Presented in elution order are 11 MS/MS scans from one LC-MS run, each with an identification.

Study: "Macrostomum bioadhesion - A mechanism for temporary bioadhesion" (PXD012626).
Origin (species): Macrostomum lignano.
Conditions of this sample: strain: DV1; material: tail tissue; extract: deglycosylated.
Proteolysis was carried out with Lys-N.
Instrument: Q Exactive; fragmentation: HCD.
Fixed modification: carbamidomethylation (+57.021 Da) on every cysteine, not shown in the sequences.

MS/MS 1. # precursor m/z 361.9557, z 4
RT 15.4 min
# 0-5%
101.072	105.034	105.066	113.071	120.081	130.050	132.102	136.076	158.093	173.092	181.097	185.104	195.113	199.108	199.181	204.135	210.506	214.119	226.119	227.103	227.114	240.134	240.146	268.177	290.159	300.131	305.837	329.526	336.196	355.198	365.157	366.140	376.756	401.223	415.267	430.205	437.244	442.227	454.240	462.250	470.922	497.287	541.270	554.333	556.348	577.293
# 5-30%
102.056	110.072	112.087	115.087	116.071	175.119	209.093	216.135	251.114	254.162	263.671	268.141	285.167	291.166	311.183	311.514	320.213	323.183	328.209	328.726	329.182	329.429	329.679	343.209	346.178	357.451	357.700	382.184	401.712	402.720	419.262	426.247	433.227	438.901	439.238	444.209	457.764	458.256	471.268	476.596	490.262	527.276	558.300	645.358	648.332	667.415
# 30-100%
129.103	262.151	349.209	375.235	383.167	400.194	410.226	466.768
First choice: QRDIKRASDSRL
Reliability: very high, 99%
Other possibilities: none in contention
Modifications: none; Intensity explained: 42%; Cleavages seen: 9 of 11
Labelled peaks: 101.072 a1, 112.087 R-17 immonium, 132.102 y1, 268.141 b2-17, 285.167 b2, 311.514 y8^3+, 349.209 y9^3+, 357.451 prec-18^4+, 357.700 prec-17^4+, 375.235 y3, 382.184 b3-18, 383.167 b3-17, 400.194 b3, 402.720 y7^2+, 426.247 b7-17^2+, 430.205 internal RASD, 457.764 y8-18^2+, 458.256 y8-17^2+, 466.768 y8^2+, 490.262 y4, 527.276 b9-17^2+, 577.293 y5, 648.332 y6

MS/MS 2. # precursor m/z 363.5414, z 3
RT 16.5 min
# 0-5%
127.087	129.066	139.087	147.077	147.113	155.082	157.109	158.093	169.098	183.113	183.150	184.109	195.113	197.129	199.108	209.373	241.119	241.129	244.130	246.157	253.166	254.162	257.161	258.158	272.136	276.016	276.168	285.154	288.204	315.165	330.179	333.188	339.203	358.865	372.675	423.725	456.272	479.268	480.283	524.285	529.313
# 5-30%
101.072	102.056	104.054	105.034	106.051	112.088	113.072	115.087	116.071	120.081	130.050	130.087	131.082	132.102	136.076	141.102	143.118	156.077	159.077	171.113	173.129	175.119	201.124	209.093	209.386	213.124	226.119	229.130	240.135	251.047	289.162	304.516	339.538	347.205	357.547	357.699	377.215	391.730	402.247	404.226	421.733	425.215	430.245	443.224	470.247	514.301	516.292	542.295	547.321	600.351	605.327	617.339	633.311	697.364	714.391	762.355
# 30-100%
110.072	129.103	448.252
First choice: KEGAGVVTTRA
Reliability: very high, 99%
Other possibilities: none in contention
Modifications: none; Intensity explained: 22%; Cleavages seen: 6 of 10
Labelled peaks: 102.056 E immonium, 112.088 R-17 immonium, 229.130 y2-17, 240.135 b2-18, 241.119 b2-17, 246.157 y2, 315.165 b3, 330.179 y3-17, 347.205 y3, 425.215 b5-18, 430.245 y4-18, 443.224 b5, 448.252 y4, 514.301 a6, 524.285 b6-18, 529.313 y5-18, 542.295 b6, 547.321 y5

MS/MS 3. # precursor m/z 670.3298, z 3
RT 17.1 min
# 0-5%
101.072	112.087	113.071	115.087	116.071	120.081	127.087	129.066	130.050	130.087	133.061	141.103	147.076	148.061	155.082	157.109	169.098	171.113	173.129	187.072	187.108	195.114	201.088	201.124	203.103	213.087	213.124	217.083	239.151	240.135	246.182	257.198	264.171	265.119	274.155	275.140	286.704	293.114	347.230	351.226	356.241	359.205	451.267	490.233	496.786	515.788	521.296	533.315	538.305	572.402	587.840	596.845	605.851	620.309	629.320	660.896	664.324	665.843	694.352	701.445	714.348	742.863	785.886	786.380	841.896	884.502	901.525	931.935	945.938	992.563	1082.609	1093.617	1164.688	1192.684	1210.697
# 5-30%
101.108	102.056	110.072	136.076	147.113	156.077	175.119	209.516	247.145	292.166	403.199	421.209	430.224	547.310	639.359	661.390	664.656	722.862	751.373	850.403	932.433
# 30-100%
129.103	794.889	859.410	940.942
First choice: KYESGGGGGGEEAEEIKRR
Reliability: very high, 99%
Other possibilities: none in contention
Modifications: none; Intensity explained: 54%; Cleavages seen: 12 of 18
Labelled peaks: 101.108 a1, 102.056 E immonium, 112.087 R-17 immonium, 136.076 Y immonium, 157.109 y1-18, 175.119 y1, 187.072 internal GE, 201.088 internal EA, 217.083 internal ES, 264.171 a2, 265.119 internal YE-28, 274.155 b2-18, 275.140 b2-17, 286.704 y4^2+, 292.166 b2, 293.114 internal YE, 351.226 y5^2+, 403.199 b3-18, 421.209 b3, 451.267 y7^2+, 490.233 b4-18, 515.788 y8^2+, 572.402 y4, 664.324 prec-18^3+, 664.656 prec-17^3+, 665.843 y12^2+, 694.352 y13^2+, 701.445 y5, 714.348 y14-17^2+, 722.862 y14^2+, 742.863 y15-17^2+, 751.373 y15^2+, 785.886 y16-18^2+, 786.380 y16-17^2+, 794.889 y16^2+, 850.403 y17-18^2+, 859.410 y17^2+, 884.502 y7-17, 901.525 y7, 931.935 y18-18^2+, 932.433 y18-17^2+, 940.942 y18^2+

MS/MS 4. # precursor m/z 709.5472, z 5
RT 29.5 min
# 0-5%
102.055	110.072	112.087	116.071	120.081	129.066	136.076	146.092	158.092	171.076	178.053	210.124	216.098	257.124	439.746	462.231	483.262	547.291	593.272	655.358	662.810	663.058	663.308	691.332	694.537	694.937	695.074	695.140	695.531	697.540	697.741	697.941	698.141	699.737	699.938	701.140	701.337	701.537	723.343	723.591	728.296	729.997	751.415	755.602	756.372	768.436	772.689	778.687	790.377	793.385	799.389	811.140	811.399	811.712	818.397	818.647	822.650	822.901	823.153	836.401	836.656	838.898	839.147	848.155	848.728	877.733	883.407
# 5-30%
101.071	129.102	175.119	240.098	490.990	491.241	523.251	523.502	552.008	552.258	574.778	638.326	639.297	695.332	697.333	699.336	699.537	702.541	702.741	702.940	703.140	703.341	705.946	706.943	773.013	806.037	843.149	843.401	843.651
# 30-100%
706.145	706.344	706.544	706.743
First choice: QQLREIQSQVEDEQRQRDEAREQAMSAER
Reliability: high, 90%
Other possibilities: none in contention
Modifications: none; Intensity explained: 53%; Cleavages seen: 13 of 28
Labelled peaks: 101.071 a1, 102.055 E immonium, 112.087 R-17 immonium, 158.092 y1-17, 175.119 y1, 240.098 b2-17, 257.124 b2, 439.746 b7-18^2+, 462.231 y4, 483.262 b8-18^2+, 547.291 b9-18^2+, 574.778 y10^2+, 593.272 y5, 638.326 b5-17, 639.297 y11^2+, 655.358 b5, 697.333 y17^3+, 705.946 prec-18^5+, 706.145 prec-17^5+, 706.344 prec-17^5+ isotope, 706.544 prec-17^5+ 2nd isotope, 706.743 prec-17^5+ 3rd isotope, 751.415 b6-17, 756.372 b18^3+, 768.436 b6, 778.687 y19^3+, 799.389 b19^3+, 811.712 y20^3+, 838.898 y14^2+, 883.407 y22^3+

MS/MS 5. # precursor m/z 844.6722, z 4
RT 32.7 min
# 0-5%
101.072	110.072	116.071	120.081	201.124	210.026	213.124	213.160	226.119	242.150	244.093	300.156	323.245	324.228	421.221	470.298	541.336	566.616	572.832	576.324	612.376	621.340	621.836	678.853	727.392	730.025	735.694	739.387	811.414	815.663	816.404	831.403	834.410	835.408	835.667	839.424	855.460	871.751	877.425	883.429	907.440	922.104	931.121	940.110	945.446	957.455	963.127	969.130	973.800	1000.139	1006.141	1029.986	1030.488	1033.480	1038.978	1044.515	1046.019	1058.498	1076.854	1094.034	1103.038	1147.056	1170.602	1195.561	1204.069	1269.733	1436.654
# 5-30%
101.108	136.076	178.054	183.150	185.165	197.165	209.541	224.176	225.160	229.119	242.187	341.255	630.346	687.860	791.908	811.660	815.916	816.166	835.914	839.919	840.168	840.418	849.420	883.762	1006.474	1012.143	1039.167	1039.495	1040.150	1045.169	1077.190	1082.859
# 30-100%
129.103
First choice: KLVEAADQLSDKYTDHADDLRRTRDQLSD via the M+1 peak
Reliability: very high, 99%
Other possibilities: none in contention
Modifications: none; Intensity explained: 47%; Cleavages seen: 14 of 28
Labelled peaks: 101.072 Q immonium, 101.108 a1, 110.072 H immonium, 136.076 Y immonium, 185.165 internal LV-28, 201.124 internal LS, 213.160 internal LV, 224.176 b2-18, 225.160 b2-17, 229.119 internal VE, 242.150 internal QL, 242.187 b2, 244.093 internal DQ, 300.156 internal VEA, 323.245 b3-18, 324.228 b3-17, 341.255 b3, 470.298 b4, 541.336 b5, 566.616 y14^3+, 612.376 b6, 621.340 y10-18^2+, 621.836 y10-17^2+, 630.346 y10^2+, 678.853 y11-18^2+, 687.860 y11^2+, 735.694 y18^3+, 839.424 b15^2+, 839.919 prec-18^4+, 840.168 prec-17^4+, 840.418 y14-18^2+, 849.420 y14^2+, 855.460 b8, 883.429 y22^3+, 883.762 y22^3+ isotope, 945.446 y24^3+, 957.455 y16^2+, 969.130 y25^3+, 1012.143 y26^3+, 1029.986 y17-18^2+, 1030.488 y17-18^2+ isotope, 1045.169 y27^3+, 1058.498 b19^2+, 1082.859 y28^3+, 1094.034 y18-18^2+, 1103.038 y18^2+, 1170.602 b11, 1195.561 y20-17^2+, 1204.069 y20^2+

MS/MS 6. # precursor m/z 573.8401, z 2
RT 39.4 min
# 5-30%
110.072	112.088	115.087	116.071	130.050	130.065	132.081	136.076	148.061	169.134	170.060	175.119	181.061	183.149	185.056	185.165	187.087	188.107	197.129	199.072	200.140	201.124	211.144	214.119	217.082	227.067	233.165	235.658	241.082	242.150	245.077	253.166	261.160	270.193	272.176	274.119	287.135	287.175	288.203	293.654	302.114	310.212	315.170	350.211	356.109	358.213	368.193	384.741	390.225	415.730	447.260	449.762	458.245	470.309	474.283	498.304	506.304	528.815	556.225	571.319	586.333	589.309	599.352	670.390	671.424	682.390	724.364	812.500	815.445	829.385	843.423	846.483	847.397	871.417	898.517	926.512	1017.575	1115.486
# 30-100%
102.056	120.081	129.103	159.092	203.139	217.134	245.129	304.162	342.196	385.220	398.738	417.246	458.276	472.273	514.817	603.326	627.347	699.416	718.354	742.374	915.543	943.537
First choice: KSVRDLPFLA via the M+1 peak
Reliability: very high, 99%
Other possibilities: none in contention
Modifications: none; Intensity explained: 27%; Cleavages seen: 6 of 9
Labelled peaks: 112.088 R-17 immonium, 120.081 F immonium, 203.139 y2, 350.211 y3, 358.213 internal LPF, 385.220 internal RDL, 390.225 b7-17^2+, 398.738 b7^2+, 447.260 y4, 472.273 b8^2+, 528.815 b9^2+, 586.333 b5, 671.424 a6, 682.390 b6-17, 699.416 b6, 915.543 a8, 926.512 b8-17, 943.537 b8, 1017.575 y9

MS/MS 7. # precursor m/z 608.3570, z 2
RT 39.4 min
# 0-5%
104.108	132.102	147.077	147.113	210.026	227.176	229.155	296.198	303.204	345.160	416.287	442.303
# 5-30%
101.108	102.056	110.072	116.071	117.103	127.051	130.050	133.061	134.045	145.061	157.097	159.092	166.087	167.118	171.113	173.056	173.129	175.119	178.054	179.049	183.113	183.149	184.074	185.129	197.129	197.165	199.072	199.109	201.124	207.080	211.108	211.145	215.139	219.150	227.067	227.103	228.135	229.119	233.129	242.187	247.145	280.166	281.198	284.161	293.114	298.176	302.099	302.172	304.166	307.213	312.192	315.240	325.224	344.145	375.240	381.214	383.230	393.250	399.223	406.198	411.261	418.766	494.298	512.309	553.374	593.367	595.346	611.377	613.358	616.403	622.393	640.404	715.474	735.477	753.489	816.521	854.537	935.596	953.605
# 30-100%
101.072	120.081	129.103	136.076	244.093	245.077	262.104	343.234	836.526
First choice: KITPLSLTVQD via the M+1 peak
Reliability: very high, 99%
Other possibilities: none in contention
Modifications: none; Intensity explained: 41%; Cleavages seen: 8 of 10
Labelled peaks: 101.072 Q immonium, 101.108 a1, 134.045 y1, 242.187 b2, 244.093 y2-18, 245.077 y2-17, 262.104 y2, 280.166 internal PLS-18, 284.161 internal SLT-18, 298.176 internal PLS, 302.172 internal SLT, 312.192 b6-17^2+, 315.240 a3, 325.224 b3-18, 343.234 b3, 344.145 y3-17, 399.223 internal TPLS, 411.261 internal PLSL, 418.766 b8-18^2+, 512.309 internal PLSLT, 553.374 b5, 611.377 internal PLSLTV, 622.393 b6-18, 640.404 b6, 735.477 b7-18, 753.489 b7, 836.526 b8-18, 854.537 b8, 935.596 b9-18, 953.605 b9

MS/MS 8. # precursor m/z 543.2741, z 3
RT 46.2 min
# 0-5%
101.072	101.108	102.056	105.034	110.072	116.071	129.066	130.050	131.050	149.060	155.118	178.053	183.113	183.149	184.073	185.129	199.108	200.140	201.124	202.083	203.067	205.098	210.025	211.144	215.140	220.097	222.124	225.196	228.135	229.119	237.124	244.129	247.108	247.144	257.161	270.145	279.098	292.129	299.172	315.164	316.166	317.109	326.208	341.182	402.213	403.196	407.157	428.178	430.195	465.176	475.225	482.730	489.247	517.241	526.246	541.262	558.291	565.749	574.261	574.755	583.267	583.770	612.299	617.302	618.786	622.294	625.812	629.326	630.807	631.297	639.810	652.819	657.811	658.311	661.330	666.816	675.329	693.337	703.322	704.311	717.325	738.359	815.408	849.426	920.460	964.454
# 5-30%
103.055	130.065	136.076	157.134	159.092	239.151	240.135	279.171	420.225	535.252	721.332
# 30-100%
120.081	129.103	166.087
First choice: KQYDWKDSNLALF
Reliability: very high, 99%
Other possibilities: none in contention
Modifications: none; Intensity explained: 69%; Cleavages seen: 11 of 12
Labelled peaks: 101.072 Q immonium, 101.108 a1, 120.081 F immonium, 136.076 Y immonium, 157.134 internal LA-28, 159.092 W immonium, 166.087 y1, 184.073 internal SN-18, 185.129 internal LA, 200.140 internal NL-28, 202.083 internal SN, 203.067 internal DS, 228.135 internal NL, 239.151 b2-18, 240.135 b2-17, 244.129 internal KD, 257.161 b2, 279.098 internal YD, 279.171 y2, 292.129 internal QY, 299.172 internal NLA, 315.164 internal SNL, 317.109 internal DSN, 402.213 b3-18, 403.196 b3-17, 407.157 internal QYD, 420.225 b3, 430.195 internal DSNL, 465.176 internal YDW, 482.730 b7^2+, 517.241 b4-18, 526.246 b8^2+, 535.252 b4, 574.261 b9-18^2+, 574.755 b9-17^2+, 583.267 b9^2+, 583.770 b9^2+ isotope, 630.807 b10-18^2+, 631.297 b10-17^2+, 639.810 b10^2+, 666.816 b11-17^2+, 675.329 b11^2+, 693.337 a5, 703.322 b5-18, 704.311 b5-17, 721.332 b5, 849.426 b6, 964.454 b7

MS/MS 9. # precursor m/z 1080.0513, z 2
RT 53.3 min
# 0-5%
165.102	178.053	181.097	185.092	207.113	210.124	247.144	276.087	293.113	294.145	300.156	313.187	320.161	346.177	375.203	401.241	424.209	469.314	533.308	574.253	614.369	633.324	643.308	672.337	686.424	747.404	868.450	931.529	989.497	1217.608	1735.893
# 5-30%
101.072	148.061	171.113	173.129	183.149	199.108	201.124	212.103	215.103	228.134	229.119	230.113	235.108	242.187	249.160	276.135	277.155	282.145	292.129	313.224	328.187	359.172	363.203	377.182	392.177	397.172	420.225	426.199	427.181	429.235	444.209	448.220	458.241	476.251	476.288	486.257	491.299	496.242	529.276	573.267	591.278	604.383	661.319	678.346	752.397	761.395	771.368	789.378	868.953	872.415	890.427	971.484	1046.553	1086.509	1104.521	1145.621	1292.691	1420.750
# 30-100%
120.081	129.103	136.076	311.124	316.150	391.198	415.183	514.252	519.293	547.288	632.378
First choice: IKAYGVPTTDVFQTVDLYE
Reliability: very high, 99%
Other possibilities: none in contention
Modifications: none; Intensity explained: 54%; Cleavages seen: 14 of 18
Labelled peaks: 101.072 Q immonium, 120.081 F immonium, 136.076 Y immonium, 148.061 y1, 242.187 b2, 282.145 internal PTT-18, 292.129 internal AYG, 293.113 y2-18, 300.156 internal PTT, 311.124 y2, 313.224 b3, 316.150 internal TDV, 320.161 internal YGV, 328.187 internal VDL, 359.172 internal FQT-18, 363.203 internal KAY, 375.203 internal VFQ, 377.182 internal FQT, 391.198 internal AYGV, 415.183 internal PTTD, 420.225 internal KAYG, 424.209 y3, 429.235 internal TVDL, 444.209 internal QTVD, 476.251 internal VFQT, 476.288 b4, 514.252 internal PTTDV, 533.308 b5, 604.383 a6, 614.369 b6-18, 632.378 b6, 661.319 internal PTTDVF, 752.397 b14-18^2+, 761.395 b14^2+, 868.450 b16^2+, 868.953 b16^2+ isotope, 931.529 b9, 1046.553 b10, 1145.621 b11, 1292.691 b12, 1420.750 b13, 1735.893 b16

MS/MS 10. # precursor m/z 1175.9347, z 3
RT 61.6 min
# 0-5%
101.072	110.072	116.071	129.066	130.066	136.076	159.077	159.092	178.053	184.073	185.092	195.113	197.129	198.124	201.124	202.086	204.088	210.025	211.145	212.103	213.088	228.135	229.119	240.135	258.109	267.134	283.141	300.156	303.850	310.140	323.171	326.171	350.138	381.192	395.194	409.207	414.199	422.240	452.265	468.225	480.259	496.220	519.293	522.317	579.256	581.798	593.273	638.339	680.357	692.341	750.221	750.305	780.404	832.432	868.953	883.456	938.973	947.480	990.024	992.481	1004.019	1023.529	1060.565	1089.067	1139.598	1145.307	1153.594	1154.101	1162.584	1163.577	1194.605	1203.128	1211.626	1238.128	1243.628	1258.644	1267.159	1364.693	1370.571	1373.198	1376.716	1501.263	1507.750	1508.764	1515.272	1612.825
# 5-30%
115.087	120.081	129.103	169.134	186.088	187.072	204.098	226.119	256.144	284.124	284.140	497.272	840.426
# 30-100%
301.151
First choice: KFLQPVQRCETYLTELLGEVQPDPWPVPQG via the M+1 peak
Reliability: high, 90%
Other possibilities: none in contention
Modifications: only the fixed ones; Intensity explained: 75%; Cleavages seen: 12 of 29
Labelled peaks: 101.072 Q immonium, 120.081 F immonium, 136.076 Y immonium, 159.092 W immonium, 169.134 internal PV-28, 185.092 internal PD-28, 186.088 y2-18, 187.072 y2-17, 197.129 internal PV, 198.124 internal QP-28, 201.124 internal EV-28, 204.098 y2, 213.088 internal PD, 226.119 internal QP, 228.135 internal VQ, 229.119 internal EV, 256.144 internal PW-28, 283.141 y3-18, 284.124 y3-17, 284.140 internal PW, 300.156 internal LGE, 301.151 y3, 310.140 internal PDP, 381.192 internal PWP, 414.199 internal GEVQ, 422.240 internal PVPQ, 480.259 internal PWPV, 496.220 internal PDPW, 497.272 y5, 593.273 internal PDPWP, 692.341 internal PDPWPV, 780.404 y7, 832.432 b13^2+, 938.973 b15-17^2+, 947.480 b15^2+, 992.481 y9, 1004.019 b16^2+, 1060.565 b17^2+, 1089.067 b18^2+, 1153.594 b19^2+, 1154.101 b19^2+ isotope, 1194.605 b20-17^2+, 1203.128 b20^2+, 1258.644 b21-17^2+, 1267.159 b21^2+, 1364.693 b23-17^2+, 1373.198 b23^2+, 1612.825 b27^2+

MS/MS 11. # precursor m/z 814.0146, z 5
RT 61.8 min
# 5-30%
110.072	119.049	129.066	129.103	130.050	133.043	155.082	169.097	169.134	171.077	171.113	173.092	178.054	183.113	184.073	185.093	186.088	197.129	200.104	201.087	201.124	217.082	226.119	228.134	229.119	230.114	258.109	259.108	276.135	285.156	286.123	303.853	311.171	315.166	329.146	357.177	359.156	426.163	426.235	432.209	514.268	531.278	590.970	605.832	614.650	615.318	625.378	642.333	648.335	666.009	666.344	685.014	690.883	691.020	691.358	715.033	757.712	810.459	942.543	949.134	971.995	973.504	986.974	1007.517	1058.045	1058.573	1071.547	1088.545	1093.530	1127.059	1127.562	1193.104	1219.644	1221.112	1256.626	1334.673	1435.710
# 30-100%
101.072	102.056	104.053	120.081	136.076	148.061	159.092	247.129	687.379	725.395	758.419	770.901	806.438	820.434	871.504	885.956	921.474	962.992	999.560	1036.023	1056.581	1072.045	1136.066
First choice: KRDRLSPLEDLGCVMATAGAELGSTTDYGGALARVGQVE via the M+2 peak
Reliability: very high, 99%
Other possibilities: none in contention
Modifications: only the fixed ones; Intensity explained: 72%; Cleavages seen: 25 of 38
Labelled peaks: 101.072 Q immonium, 102.056 E immonium, 104.053 M immonium, 129.066 internal AG, 130.050 y1-18, 133.043 C(cam) immonium, 136.076 Y immonium, 148.061 y1, 155.082 internal AT-18, 171.113 internal LG, 173.092 internal AT, 183.113 internal LS-18, 185.093 internal SP, 186.088 internal GQ, 200.104 internal AGA, 201.087 internal AE, 201.124 internal LS, 217.082 internal TD, 228.134 internal QV, 229.119 y2-18, 230.114 internal TAG, 247.129 y2, 258.109 internal GAE, 285.156 internal VGQ, 329.146 internal AGAE, 357.177 y3-18, 432.209 y4, 514.268 b13^3+, 531.278 y5, 590.970 b15^3+, 605.832 b10^2+, 614.650 b16^3+, 648.335 b17^3+, 687.379 y6, 690.883 b12^2+, 691.020 b19^3+, 691.358 b19^3+ isotope, 757.712 b21^3+, 758.419 y7, 770.901 b13^2+, 820.434 b14^2+, 871.504 y8, 885.956 b15^2+, 921.474 b16^2+, 942.543 y9, 949.134 b27^3+, 962.992 b17-18^2+, 971.995 b17^2+, 999.560 y10, 1007.517 b18^2+, 1036.023 b19^2+, 1056.581 y11, 1071.547 b20^2+, 1072.045 b20^2+ isotope, 1127.059 b21-18^2+, 1127.562 b21-17^2+, 1136.066 b21^2+, 1219.644 y12, 1221.112 b23^2+, 1334.673 y13, 1435.710 y14